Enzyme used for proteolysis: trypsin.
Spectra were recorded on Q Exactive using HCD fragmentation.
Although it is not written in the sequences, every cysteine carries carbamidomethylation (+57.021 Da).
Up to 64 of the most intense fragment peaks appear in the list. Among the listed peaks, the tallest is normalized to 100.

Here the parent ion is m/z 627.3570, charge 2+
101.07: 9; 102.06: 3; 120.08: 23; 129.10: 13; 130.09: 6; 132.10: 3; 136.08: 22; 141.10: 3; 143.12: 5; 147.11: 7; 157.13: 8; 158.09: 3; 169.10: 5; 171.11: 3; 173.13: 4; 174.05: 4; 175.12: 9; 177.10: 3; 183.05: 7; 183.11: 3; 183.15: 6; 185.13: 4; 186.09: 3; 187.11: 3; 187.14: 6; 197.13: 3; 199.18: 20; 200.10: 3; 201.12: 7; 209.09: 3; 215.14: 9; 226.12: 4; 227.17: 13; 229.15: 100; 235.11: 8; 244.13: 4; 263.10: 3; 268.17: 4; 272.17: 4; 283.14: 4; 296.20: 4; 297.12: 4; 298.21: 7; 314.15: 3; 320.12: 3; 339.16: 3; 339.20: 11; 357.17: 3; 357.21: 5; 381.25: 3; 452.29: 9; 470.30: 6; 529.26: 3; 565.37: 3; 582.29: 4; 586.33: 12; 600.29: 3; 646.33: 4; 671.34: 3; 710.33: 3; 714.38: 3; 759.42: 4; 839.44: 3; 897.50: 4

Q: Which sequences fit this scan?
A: IIAATIENAQPI (very high, 99%)

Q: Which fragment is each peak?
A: y2 = 229.15; a2 = 199.18; b2 = 227.17; y3-H2O = 339.20; b5-H2O = 452.29; imm(Q) = 101.07; b3 = 298.21; b5 = 470.30; y3 = 357.21; b9 = 897.50; int(AAT-H2O) = 226.12; int(AAT) = 244.13; y6 = 671.34; int(IEN-H2O) = 339.16; int(IEN) = 357.17; int(NAQ) = 314.15; b6-H2O = 565.37; imm(E) = 102.06; y1 = 132.10